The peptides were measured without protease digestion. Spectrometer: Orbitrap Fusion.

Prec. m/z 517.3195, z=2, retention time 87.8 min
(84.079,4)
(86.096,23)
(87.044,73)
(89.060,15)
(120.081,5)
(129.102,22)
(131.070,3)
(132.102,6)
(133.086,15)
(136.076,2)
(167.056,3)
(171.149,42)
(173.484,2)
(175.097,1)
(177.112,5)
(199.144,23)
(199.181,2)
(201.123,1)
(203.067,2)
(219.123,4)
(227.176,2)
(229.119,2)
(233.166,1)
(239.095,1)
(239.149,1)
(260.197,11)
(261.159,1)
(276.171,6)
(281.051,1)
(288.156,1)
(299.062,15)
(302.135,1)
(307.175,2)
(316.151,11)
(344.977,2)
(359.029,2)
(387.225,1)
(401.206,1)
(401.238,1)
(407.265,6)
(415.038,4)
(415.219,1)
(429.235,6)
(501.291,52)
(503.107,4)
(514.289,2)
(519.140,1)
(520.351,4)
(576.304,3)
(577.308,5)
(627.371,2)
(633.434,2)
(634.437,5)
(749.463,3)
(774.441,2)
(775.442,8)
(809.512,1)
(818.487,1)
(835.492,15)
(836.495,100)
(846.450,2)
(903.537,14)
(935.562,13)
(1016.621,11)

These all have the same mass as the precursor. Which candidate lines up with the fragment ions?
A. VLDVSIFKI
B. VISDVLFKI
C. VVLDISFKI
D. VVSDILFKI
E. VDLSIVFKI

Best fit: D

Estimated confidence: confident
Peak identities: 84.079 = immonium K-NH3, 86.096 = immonium L/I, 120.081 = immonium F, 132.102 = y1, 171.149 = a2, 199.144 = b2, 260.197 = y2, 302.135 = internal VSD, 316.151 = internal SDI, 401.206 = b4, 407.265 = y3, 415.219 = internal VSDI, 429.235 = internal SDIL, 514.289 = b5, 520.351 = y4, 627.371 = b6, 633.434 = y5, 774.441 = b7, 835.492 = y7